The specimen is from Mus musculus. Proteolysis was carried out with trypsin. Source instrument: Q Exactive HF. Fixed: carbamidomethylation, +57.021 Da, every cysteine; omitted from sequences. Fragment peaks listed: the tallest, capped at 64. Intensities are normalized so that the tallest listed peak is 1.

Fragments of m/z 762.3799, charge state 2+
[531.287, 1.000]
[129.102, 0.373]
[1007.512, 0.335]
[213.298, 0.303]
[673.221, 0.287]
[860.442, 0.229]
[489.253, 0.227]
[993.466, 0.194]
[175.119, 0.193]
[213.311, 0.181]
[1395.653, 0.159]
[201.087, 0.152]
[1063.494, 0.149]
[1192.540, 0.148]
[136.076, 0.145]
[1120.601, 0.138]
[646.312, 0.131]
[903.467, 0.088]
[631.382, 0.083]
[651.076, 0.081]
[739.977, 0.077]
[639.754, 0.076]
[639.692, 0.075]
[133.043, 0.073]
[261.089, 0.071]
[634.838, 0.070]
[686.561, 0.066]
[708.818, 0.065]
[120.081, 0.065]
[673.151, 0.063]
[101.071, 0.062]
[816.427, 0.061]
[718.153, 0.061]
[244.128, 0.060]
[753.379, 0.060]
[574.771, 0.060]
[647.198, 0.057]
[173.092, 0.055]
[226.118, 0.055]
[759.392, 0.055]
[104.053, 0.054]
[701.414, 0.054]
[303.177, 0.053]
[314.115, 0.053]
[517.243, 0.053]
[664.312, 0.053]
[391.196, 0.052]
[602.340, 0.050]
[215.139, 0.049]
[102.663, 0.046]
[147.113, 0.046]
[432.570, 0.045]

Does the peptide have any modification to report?
No, there is none to report.

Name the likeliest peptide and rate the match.
  KDCIFTIDPSTAR (confident, 99%)

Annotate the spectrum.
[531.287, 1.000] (y5)
[129.102, 0.373] (none)
[1007.512, 0.335] (y9)
[213.298, 0.303] (none)
[673.221, 0.287] (none)
[860.442, 0.229] (y8)
[489.253, 0.227] (none)
[993.466, 0.194] (b8)
[175.119, 0.193] (y1)
[213.311, 0.181] (none)
[1395.653, 0.159] (y12)
[201.087, 0.152] (none)
[1063.494, 0.149] (none)
[1192.540, 0.148] (none)
[136.076, 0.145] (none)
[1120.601, 0.138] (y10)
[646.312, 0.131] (y6)
[903.467, 0.088] (none)
[631.382, 0.083] (none)
[651.076, 0.081] (none)
[739.977, 0.077] (none)
[639.754, 0.076] (none)
[639.692, 0.075] (none)
[133.043, 0.073] (C(cam) immonium)
[261.089, 0.071] (none)
[634.838, 0.070] (none)
[686.561, 0.066] (none)
[708.818, 0.065] (none)
[120.081, 0.065] (F immonium)
[673.151, 0.063] (none)
[101.071, 0.062] (none)
[816.427, 0.061] (none)
[718.153, 0.061] (none)
[244.128, 0.060] (b2)
[753.379, 0.060] (parent-H2O++)
[574.771, 0.060] (none)
[647.198, 0.057] (none)
[173.092, 0.055] (internal TA)
[226.118, 0.055] (b2-H2O)
[759.392, 0.055] (y7)
[104.053, 0.054] (none)
[701.414, 0.054] (none)
[303.177, 0.053] (none)
[314.115, 0.053] (none)
[517.243, 0.053] (b4)
[664.312, 0.053] (b5)
[391.196, 0.052] (none)
[602.340, 0.050] (none)
[215.139, 0.049] (internal TI)
[102.663, 0.046] (none)
[147.113, 0.046] (none)
[432.570, 0.045] (none)
Likely also present: EAMECSDVIWQR/2 at m/z 762.33, with 201.087 b2 | 303.177 y2 | 489.253 y3 | 602.340 y4 | 903.467 y7 | 1063.494 y8 | 1192.540 y9